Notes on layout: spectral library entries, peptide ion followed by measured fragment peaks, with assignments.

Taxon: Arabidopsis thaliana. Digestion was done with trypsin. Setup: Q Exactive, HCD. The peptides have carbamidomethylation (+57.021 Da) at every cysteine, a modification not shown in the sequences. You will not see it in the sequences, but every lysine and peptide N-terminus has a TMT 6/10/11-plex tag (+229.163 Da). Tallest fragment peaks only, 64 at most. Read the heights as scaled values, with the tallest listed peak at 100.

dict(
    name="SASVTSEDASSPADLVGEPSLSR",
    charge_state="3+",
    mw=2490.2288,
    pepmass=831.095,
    Mz=[110.073, 141.105, 157.100, 159.079, 169.100, 175.123, 185.096, 204.138, 217.087, 226.705, 226.737, 230.174, 248.185, 256.098, 261.161, 262.158, 284.129, 317.208, 332.115, 338.203, 363.709, 369.221, 371.163, 372.715, 374.246, 376.285, 388.248, 397.216, 433.165, 475.280, 479.270, 485.751, 486.255, 531.274, 542.303, 546.352, 559.330, 574.349, 644.359, 675.399, 688.381, 727.396, 743.428, 744.422, 745.398, 762.435, 844.461, 858.454, 891.482, 957.542, 1006.506, 1028.553, 1072.584, 1077.538, 1085.588, 1143.614, 1164.592, 1223.633, 1233.605, 1240.676, 1251.626, 1327.725, 1414.767, 2444.954],
    RelativeIntensity=[17.3, 19.4, 7.8, 8.4, 13.6, 17.2, 12.2, 9.3, 9.4, 37.0, 29.7, 40.6, 39.4, 7.5, 34.7, 12.5, 70.4, 7.7, 20.1, 10.3, 11.6, 12.7, 9.0, 12.1, 8.2, 12.1, 7.8, 15.7, 10.0, 29.5, 10.2, 7.8, 8.1, 13.0, 14.7, 9.3, 77.8, 62.3, 10.7, 57.3, 12.6, 10.5, 11.3, 13.0, 100.0, 24.0, 47.2, 39.0, 17.2, 40.8, 44.7, 12.4, 17.4, 25.6, 9.1, 12.8, 15.3, 9.0, 15.5, 57.2, 19.6, 8.1, 10.0, 8.2],
    assignment=["", "int(PA-28)", "int(VG)", "int(AS)", "int(PA)", "y(1)", "int(SP)", "", "int(SE)", "", "", "whole tag", "", "", "", "y(2)", "int(PAD)", "b(1)", "int(SED)", "", "", "", "int(SPAD)", "", "", "", "b(2)", "int(PADL)", "int(TSED)", "b(3)", "y(9)(2+)", "", "", "", "y(5)-17", "a(4)", "y(5)", "b(4)", "", "b(5)", "y(6)", "y(7)-18", "", "b(6)-18", "y(7)", "b(6)", "y(8)", "", "b(7)", "y(9)", "b(8)", "", "y(10)", "b(9)", "", "y(11)", "b(10)", "y(12)-17", "b(11)-18", "y(12)", "b(11)", "y(13)", "y(14)", ""]
)
Match probability: 0.99

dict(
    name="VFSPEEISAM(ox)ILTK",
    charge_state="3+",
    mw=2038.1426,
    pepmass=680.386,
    Mz=[110.701, 120.081, 120.718, 136.075, 138.055, 169.133, 175.118, 183.113, 208.144, 219.079, 226.712, 226.742, 227.103, 230.169, 233.132, 248.180, 282.665, 294.143, 306.112, 312.154, 315.253, 321.694, 329.192, 329.236, 356.146, 358.176, 376.274, 388.745, 395.222, 447.314, 450.734, 451.238, 459.308, 459.738, 460.242, 471.263, 476.308, 477.321, 489.196, 502.796, 550.795, 551.294, 563.337, 586.305, 590.405, 677.411, 703.490, 776.488, 787.536, 789.427, 791.429, 794.437, 890.474, 891.487, 918.472, 919.472, 944.585, 1031.553, 1032.558, 1033.583, 1101.574, 1118.588, 1119.608],
    RelativeIntensity=[4.8, 24.2, 5.2, 11.6, 14.3, 7.5, 8.6, 5.9, 21.0, 9.2, 65.0, 14.7, 11.1, 50.0, 10.6, 6.6, 8.7, 7.2, 9.8, 12.1, 5.6, 8.0, 42.4, 9.7, 15.8, 8.5, 62.2, 8.3, 8.1, 7.0, 5.2, 6.8, 8.0, 12.2, 17.5, 7.0, 20.9, 92.5, 6.5, 8.3, 12.9, 18.8, 51.7, 9.2, 100.0, 7.1, 35.0, 8.3, 9.1, 42.4, 11.5, 7.4, 8.9, 28.4, 65.2, 85.0, 13.0, 7.7, 16.0, 8.6, 12.5, 9.8, 10.9],
    assignment=["", "immonium F", "", "", "", "", "", "", "", "int(AM(ox))", "", "", "int(PE)", "whole tag", "", "", "", "", "int(SAM(ox))", "", "", "", "", "b(1)", "int(PEE)", "", "y(1)", "", "", "", "", "", "y(2)-18", "", "", "", "b(2)", "y(2)", "", "", "", "", "b(3)", "", "y(3)", "", "y(4)", "", "", "b(5)", "", "", "a(6)", "", "b(6)", "", "y(7)-64", "b(7)", "", "", "", "b(8)", "b(8)+i"]
)
Match probability: 0.99

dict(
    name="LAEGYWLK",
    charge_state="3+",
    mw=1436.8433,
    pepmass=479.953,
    Mz=[110.071, 112.075, 120.080, 132.080, 136.075, 143.117, 159.075, 159.091, 159.106, 169.133, 170.060, 175.118, 176.158, 187.086, 197.128, 226.709, 226.739, 230.077, 230.169, 248.180, 254.153, 255.146, 282.144, 315.259, 329.238, 343.252, 356.732, 375.279, 376.274, 393.713, 414.289, 416.248, 424.259, 428.304, 446.259, 461.254, 464.282, 473.254, 475.246, 489.358, 501.323, 529.330, 543.333, 548.317, 572.384, 582.818, 586.344, 587.361, 591.360, 598.405, 600.351, 601.362, 605.833, 618.343, 663.360, 699.434, 715.405, 735.422, 763.414, 949.492, 950.504, 1328.791, 1353.446],
    RelativeIntensity=[13.4, 5.6, 58.9, 9.7, 83.6, 5.6, 5.2, 100.0, 6.8, 8.6, 11.1, 9.5, 6.2, 8.6, 11.2, 38.3, 10.6, 10.4, 66.7, 13.3, 5.0, 7.0, 10.3, 9.0, 6.4, 28.7, 5.4, 5.0, 98.1, 6.1, 7.0, 6.3, 6.4, 8.2, 6.4, 7.1, 5.2, 10.9, 15.3, 62.2, 19.2, 6.7, 21.3, 6.1, 5.9, 10.0, 10.2, 6.3, 8.1, 17.5, 48.1, 13.3, 6.1, 7.8, 5.8, 10.3, 8.3, 29.8, 27.5, 8.0, 8.9, 7.1, 5.3],
    assignment=["", "", "", "", "immonium Y", "", "", "immonium W", "", "", "", "", "", "", "", "", "", "", "whole tag", "", "", "", "", "a(1)", "", "b(1)", "", "", "y(1)", "", "b(2)", "", "", "", "", "", "", "", "", "y(2)", "", "", "b(3)", "", "", "", "", "", "", "", "b(4)", "b(4)+i", "", "", "", "", "", "a(5)", "b(5)", "b(6)", "b(6)+i", "", ""]
)
Match probability: 0.99

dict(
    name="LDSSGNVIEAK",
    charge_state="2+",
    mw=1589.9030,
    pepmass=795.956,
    Mz=[110.071, 155.126, 173.148, 175.119, 175.156, 186.152, 188.159, 226.705, 226.738, 230.124, 230.169, 230.198, 232.140, 248.180, 258.155, 273.212, 301.204, 301.245, 306.157, 315.259, 318.055, 343.252, 345.191, 376.274, 386.296, 430.282, 433.294, 447.310, 457.286, 458.279, 545.310, 558.345, 576.354, 613.383, 632.346, 689.446, 764.426, 775.414, 786.946, 788.501, 803.406, 874.495, 875.474, 902.475, 919.454, 959.562, 987.555, 1015.561, 1046.615, 1133.625, 1144.603, 1158.504, 1215.645, 1248.657, 1361.756, 1415.733, 1416.740, 1417.800, 1418.760, 1431.746, 1432.753, 1433.765, 1435.783],
    RelativeIntensity=[6.0, 4.2, 7.6, 7.7, 5.6, 3.2, 5.2, 26.6, 18.5, 3.0, 100.0, 3.3, 14.8, 17.3, 3.2, 3.6, 7.8, 4.6, 2.9, 16.2, 3.0, 18.2, 4.2, 30.2, 4.0, 3.8, 4.7, 30.8, 3.8, 37.0, 9.5, 4.5, 25.1, 3.7, 6.9, 18.3, 9.2, 6.1, 14.6, 8.0, 30.7, 13.5, 4.8, 30.7, 4.9, 9.3, 5.2, 24.3, 5.0, 18.5, 24.9, 3.5, 8.4, 11.5, 7.9, 5.0, 6.9, 4.9, 4.0, 5.1, 20.8, 39.6, 34.7],
    assignment=["", "", "", "", "", "", "", "", "", "", "whole tag", "", "", "", "", "", "", "", "", "a(1)", "", "b(1)", "", "y(1)", "", "a(2)", "", "y(2)", "", "b(2)", "b(3)", "y(3)-18", "y(3)", "", "b(4)", "y(4)", "", "a(6)", "precursor-18(2+)", "y(5)", "b(6)", "", "", "b(7)", "", "y(7)", "a(8)", "b(8)", "y(8)", "y(9)", "b(9)", "", "b(10)", "y(10)", "", "", "", "", "", "", "", "", ""]
)
Match probability: 0.99